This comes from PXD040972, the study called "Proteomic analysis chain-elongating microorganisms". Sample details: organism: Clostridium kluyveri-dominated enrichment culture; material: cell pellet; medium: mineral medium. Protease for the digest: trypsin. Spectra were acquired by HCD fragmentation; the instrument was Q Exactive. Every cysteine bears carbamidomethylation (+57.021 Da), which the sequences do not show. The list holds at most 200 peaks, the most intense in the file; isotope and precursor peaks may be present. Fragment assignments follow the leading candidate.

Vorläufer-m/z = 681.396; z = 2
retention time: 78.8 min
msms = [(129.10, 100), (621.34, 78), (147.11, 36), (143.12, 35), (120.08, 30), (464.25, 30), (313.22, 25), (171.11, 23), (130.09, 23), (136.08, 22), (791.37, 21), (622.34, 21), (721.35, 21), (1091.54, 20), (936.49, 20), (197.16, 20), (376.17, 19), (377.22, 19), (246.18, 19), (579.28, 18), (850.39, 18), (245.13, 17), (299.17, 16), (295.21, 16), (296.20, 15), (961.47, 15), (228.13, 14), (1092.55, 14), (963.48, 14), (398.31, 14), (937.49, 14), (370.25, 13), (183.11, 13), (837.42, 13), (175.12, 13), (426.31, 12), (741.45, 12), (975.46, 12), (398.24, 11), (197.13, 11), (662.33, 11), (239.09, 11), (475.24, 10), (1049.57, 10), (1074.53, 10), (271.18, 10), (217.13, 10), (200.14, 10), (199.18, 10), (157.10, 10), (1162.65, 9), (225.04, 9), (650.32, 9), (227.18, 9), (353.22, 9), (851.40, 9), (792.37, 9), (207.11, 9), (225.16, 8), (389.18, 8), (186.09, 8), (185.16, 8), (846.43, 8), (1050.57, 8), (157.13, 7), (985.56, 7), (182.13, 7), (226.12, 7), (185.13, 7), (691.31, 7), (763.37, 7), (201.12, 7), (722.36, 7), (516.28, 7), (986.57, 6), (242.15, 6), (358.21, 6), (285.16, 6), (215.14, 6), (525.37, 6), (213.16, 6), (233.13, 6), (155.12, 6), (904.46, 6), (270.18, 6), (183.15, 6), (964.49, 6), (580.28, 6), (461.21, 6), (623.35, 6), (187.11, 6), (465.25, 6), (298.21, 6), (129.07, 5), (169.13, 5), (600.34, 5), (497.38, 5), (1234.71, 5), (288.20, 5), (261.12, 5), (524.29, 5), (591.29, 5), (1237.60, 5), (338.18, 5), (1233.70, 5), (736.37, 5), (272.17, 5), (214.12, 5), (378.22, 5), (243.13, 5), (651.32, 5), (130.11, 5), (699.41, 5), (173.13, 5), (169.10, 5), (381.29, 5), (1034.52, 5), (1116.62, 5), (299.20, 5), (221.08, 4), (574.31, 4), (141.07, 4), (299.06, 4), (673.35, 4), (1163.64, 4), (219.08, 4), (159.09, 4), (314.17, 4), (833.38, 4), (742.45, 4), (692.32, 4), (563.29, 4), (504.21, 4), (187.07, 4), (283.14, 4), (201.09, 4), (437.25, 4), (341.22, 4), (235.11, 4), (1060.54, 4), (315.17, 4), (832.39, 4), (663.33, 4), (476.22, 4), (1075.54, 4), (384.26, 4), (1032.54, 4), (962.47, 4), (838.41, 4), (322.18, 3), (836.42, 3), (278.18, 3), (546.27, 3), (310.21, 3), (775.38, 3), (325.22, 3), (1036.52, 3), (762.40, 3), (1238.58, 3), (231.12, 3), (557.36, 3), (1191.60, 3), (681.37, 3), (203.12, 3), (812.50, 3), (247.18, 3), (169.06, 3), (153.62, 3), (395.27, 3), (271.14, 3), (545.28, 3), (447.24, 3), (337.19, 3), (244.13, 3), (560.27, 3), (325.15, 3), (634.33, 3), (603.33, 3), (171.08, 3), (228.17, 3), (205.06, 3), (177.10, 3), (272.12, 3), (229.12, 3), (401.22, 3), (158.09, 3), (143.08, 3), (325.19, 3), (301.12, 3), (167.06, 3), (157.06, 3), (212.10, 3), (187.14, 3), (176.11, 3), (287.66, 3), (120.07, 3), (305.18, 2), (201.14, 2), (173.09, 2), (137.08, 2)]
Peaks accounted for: imm. F at 120.08; y(1)-H2O at 129.10; y(1)-NH3 at 130.09; y(1)-H2O isotope at 130.11; y(1) at 147.11; b(2)-H2O at 182.13; b(2)-NH3 at 183.11; b(2) at 200.14; b(2) isotope at 201.14; y(2)-H2O at 228.17; y(2) at 246.18; y(2) isotope at 247.18; b(3)-H2O at 295.21; b(3)-NH3 at 296.20; internal ALI at 298.21; b(3) at 313.22; internal PFM at 376.17; y(3) at 377.22; y(3) isotope at 378.22; a(4) at 398.31; b(4) at 426.31; internal PFMV at 475.24; a(5) at 497.38; y(9)-H2O^2+ at 516.28; y(4) at 524.29; b(5) at 525.37; y(5) at 621.34; y(5) isotope at 622.34; y(5) 2nd isotope at 623.35; y(6) at 736.37; b(7) at 741.45; b(7) isotope at 742.45; y(7) at 837.42; y(8) at 936.49; y(8) isotope at 937.49; b(9) at 985.56; b(9) isotope at 986.57; y(9)-NH3 at 1032.54; y(9) at 1049.57; y(9) isotope at 1050.57; b(10) at 1116.62; y(10) at 1162.65; y(11) at 1233.70; y(11) isotope at 1234.71
First choice: KALIVTDPFMVK
Estimated confidence: very high, 99%
Modifications: none
Formula: C64H108N14O16S
Backbone bonds with an ion: 11 of 11
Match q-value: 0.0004
Precursor neutral mass: 1360.777 Da
Stretches of unproven order: none
Further peaks fit a co-eluting peptide: GLVGAIEAADSMVK, 2+, precursor 680.86. Ions: b(2) at 171.11; b(3) at 270.18; b(5) at 398.24; y(4) at 464.25; y(5) at 579.28; y(6) at 650.32; y(7) at 721.35; y(8) at 850.39; y(9) at 963.48; y(10) at 1034.52; y(11) at 1091.54